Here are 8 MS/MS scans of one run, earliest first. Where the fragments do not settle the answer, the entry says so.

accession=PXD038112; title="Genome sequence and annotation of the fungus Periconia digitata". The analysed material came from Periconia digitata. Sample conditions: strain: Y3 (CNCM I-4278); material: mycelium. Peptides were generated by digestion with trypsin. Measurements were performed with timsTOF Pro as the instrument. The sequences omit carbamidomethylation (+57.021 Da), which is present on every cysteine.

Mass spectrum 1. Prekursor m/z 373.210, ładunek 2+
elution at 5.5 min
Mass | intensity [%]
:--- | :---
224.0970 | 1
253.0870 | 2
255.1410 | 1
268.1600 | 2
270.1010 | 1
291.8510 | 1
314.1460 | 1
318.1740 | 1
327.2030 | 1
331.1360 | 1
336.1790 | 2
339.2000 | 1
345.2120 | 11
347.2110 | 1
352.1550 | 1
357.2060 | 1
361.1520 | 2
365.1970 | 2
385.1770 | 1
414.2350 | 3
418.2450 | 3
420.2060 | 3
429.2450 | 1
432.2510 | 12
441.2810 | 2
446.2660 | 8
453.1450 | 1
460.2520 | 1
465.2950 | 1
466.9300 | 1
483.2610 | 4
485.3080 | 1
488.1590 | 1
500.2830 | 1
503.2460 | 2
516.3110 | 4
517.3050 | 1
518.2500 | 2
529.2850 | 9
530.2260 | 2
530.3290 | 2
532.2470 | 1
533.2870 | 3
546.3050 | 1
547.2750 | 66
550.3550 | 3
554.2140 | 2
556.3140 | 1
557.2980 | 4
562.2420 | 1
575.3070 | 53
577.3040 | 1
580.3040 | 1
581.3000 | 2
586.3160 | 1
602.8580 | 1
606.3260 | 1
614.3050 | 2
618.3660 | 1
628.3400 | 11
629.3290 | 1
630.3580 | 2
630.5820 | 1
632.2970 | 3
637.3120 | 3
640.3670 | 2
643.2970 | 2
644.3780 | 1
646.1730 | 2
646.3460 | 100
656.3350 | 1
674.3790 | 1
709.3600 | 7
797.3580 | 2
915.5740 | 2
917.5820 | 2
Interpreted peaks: -
Peptide candidates: unassigned
Neutral mass: 744.405 Da

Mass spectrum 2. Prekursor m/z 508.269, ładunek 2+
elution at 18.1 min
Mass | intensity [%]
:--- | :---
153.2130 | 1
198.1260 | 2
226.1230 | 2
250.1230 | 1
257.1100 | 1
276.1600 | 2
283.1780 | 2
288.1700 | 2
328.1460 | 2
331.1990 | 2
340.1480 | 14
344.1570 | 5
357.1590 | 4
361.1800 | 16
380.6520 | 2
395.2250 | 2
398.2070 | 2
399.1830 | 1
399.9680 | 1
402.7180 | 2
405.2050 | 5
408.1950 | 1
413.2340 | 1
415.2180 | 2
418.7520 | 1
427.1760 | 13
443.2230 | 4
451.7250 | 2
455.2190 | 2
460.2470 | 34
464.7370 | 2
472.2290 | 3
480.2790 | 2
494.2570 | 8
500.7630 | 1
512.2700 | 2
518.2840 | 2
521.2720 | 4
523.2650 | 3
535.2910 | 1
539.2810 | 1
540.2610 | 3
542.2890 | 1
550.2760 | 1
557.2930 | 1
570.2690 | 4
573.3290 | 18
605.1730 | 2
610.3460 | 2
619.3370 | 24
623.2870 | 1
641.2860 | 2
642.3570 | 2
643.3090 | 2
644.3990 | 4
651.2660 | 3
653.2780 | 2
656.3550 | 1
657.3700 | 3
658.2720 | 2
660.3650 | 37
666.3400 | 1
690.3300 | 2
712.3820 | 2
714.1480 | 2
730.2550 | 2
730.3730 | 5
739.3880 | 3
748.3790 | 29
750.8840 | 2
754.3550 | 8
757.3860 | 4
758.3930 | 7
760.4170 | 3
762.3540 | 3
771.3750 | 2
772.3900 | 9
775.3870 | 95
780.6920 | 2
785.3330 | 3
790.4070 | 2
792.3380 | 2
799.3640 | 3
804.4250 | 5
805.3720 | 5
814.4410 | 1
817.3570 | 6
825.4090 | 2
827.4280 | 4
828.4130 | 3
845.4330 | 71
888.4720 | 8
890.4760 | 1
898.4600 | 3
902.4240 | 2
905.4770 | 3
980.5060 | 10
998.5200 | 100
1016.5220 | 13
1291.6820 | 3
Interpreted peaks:
mz,ion
276.16,y2
405.21,y3
518.28,y4
619.34,y5
748.38,y6
845.43,y7
730.37,y6-H2O
827.43,y7-H2O
828.41,y7-NH3
328.15,int(PET)
570.27,int(PETIE)
Peptide candidates:
1) GLPETIETR (strong)
Explained intensity: 21%
Bond coverage: 6 of 8
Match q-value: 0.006
Neutral mass: 1014.523 Da
Residues the ladder does not order: G1-L2, T8-R9
Probably co-isolated: QLDSIVGER, charge 2, m/z 508.77; its peaks: y3 361.18, y4 460.25, b5 557.29, y5 573.33, b6 656.36, y6 660.37, y7 775.39, y8 888.47

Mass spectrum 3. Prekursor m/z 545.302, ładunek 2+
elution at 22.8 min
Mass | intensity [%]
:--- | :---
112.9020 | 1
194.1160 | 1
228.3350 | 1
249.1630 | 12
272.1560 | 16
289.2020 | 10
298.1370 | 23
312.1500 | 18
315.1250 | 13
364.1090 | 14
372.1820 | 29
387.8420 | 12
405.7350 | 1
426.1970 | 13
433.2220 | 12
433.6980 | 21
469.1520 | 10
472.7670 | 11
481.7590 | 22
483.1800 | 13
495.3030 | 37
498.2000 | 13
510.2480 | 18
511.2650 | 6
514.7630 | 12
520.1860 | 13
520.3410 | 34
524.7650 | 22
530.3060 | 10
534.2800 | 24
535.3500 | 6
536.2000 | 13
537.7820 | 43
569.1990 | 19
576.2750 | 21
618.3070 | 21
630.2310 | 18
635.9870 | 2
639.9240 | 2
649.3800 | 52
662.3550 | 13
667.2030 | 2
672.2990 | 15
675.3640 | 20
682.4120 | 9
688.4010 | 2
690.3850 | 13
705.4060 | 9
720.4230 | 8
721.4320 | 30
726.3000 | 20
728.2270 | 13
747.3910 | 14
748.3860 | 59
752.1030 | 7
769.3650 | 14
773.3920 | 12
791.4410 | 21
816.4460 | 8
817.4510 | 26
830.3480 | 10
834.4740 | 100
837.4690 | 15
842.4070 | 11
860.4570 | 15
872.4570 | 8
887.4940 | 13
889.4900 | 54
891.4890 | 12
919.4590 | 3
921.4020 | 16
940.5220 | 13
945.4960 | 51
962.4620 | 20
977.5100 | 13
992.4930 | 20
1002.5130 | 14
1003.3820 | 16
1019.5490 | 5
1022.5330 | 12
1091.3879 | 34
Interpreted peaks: -
Peptide candidates: none found
Neutral mass: 1088.589 Da

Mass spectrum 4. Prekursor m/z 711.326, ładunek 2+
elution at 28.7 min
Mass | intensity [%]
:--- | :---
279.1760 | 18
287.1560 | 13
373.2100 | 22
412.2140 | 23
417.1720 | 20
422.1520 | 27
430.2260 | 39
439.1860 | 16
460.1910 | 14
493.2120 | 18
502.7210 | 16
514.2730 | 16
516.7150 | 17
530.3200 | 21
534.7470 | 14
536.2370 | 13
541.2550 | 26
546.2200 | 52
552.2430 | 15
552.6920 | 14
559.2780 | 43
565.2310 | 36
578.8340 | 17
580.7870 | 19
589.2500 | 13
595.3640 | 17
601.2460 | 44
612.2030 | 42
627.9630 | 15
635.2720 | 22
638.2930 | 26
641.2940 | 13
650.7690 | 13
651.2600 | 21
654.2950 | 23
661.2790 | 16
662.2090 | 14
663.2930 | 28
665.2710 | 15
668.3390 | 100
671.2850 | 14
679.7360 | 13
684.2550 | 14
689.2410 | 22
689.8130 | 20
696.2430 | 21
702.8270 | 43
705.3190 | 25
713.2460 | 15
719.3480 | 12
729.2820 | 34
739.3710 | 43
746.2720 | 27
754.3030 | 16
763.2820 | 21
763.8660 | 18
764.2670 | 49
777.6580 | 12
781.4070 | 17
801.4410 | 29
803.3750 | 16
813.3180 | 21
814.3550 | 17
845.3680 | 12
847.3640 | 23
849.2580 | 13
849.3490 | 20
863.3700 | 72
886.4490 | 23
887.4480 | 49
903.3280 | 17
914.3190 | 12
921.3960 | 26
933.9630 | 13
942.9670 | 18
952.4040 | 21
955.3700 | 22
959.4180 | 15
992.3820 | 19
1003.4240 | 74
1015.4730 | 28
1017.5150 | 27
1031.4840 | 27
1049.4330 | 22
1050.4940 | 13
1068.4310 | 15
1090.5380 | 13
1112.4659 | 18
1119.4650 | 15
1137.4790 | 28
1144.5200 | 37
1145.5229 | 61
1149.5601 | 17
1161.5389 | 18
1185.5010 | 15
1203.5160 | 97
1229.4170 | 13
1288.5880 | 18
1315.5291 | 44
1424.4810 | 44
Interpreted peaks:
mz,ion
514.27,y4
668.34,y6
739.37,y7
886.45,y8
1015.47,y9
1144.52,y10
654.30,y11++
754.30,b6
1112.47,b10
Peptide candidates:
1) NYEEFAPGGFYK (strong)
Explained intensity: 12%
Bond coverage: 8 of 11
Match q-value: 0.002
Neutral mass: 1420.637 Da
Residues the ladder does not order: P7-G8, G9-F10, Y11-K12

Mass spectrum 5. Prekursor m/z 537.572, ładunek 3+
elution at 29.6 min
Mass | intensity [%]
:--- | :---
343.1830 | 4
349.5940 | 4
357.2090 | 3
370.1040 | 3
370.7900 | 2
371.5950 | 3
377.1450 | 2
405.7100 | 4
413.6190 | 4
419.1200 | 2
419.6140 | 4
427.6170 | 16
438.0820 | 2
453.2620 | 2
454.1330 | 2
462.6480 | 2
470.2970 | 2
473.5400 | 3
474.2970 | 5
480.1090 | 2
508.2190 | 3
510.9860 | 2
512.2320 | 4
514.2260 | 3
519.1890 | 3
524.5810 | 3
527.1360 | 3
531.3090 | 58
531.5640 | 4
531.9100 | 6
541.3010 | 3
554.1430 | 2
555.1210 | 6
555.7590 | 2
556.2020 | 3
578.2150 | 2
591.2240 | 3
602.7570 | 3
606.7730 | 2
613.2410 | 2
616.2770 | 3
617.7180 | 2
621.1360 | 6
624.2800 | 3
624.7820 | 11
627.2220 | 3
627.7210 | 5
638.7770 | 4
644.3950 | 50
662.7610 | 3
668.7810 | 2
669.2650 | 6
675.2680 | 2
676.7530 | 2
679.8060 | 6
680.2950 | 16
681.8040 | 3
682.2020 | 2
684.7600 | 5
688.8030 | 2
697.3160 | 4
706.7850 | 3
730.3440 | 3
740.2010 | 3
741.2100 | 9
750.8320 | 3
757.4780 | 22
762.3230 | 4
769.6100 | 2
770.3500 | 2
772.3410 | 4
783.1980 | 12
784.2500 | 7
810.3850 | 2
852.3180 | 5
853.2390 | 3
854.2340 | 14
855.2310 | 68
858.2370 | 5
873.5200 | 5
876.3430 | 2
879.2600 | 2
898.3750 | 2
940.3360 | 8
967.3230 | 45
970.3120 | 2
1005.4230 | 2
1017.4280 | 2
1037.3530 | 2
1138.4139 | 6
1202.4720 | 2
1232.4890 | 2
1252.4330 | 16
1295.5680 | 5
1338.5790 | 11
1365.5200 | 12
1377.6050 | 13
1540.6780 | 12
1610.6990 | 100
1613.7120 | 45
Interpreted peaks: -
Peptide candidates: no confident match
Neutral mass: 1609.694 Da

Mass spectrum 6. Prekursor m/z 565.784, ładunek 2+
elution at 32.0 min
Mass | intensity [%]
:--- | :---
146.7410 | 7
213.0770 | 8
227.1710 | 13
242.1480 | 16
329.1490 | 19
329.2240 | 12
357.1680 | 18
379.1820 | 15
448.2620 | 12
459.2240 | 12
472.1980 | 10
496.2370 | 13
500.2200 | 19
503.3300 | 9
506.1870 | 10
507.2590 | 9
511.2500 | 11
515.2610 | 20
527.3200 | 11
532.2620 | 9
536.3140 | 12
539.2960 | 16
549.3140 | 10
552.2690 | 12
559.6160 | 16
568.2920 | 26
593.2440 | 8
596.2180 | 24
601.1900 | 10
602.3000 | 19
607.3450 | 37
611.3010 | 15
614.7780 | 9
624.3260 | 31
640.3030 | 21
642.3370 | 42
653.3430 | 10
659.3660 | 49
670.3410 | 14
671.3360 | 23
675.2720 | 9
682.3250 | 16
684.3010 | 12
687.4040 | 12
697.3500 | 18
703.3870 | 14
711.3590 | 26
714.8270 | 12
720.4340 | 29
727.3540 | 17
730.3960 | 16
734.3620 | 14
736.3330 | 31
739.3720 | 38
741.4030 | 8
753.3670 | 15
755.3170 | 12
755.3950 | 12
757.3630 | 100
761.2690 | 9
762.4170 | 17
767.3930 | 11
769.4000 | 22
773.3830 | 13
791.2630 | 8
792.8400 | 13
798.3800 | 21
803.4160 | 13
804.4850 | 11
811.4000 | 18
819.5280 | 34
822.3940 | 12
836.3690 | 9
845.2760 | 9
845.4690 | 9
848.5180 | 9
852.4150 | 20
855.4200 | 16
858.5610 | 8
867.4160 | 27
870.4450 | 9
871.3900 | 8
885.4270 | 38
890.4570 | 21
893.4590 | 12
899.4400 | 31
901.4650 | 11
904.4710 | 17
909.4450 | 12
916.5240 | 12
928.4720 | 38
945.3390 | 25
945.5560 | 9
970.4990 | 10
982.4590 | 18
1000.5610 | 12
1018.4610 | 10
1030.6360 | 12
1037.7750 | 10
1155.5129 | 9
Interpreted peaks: -
Peptide candidates: no reliable match
Neutral mass: 1129.553 Da

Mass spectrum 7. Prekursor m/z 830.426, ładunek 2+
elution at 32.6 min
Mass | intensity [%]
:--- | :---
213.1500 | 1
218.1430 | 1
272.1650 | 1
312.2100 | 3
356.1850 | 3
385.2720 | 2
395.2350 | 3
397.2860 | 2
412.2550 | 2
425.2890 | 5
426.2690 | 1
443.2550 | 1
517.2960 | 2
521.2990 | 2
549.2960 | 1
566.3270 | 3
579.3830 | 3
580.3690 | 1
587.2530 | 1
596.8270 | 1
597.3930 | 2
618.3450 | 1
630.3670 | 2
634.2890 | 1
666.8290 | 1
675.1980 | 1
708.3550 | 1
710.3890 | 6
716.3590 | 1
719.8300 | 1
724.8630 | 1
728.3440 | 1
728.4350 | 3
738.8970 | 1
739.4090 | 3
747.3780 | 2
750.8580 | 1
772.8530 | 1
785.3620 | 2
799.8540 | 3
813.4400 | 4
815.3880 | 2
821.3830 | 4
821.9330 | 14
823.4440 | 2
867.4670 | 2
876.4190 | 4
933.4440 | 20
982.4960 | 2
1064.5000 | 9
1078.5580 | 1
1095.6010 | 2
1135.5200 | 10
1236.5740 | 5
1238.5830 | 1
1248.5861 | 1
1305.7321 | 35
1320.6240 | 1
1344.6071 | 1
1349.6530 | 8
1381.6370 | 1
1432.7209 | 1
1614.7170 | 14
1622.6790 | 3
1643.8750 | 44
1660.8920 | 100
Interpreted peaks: -
Peptide candidates: no peptide assigned
Neutral mass: 1658.837 Da

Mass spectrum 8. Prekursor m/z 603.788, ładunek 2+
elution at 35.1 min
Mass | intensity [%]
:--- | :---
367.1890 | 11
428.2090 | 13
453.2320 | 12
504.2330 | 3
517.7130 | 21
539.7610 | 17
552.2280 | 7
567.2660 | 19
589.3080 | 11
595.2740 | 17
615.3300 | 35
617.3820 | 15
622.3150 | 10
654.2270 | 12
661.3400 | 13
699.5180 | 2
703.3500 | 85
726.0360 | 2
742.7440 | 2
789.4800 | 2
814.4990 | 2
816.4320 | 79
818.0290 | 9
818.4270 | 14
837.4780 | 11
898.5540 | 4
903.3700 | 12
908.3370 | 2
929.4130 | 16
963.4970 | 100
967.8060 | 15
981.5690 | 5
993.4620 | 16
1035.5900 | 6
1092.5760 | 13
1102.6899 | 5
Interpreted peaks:
mz,ion
589.31,y4
703.35,y5
816.43,y6
963.50,y7
595.27,parent-NH3++
Peptide candidates:
1) NEFLNDWLR (moderate)
Neutral mass: 1205.561 Da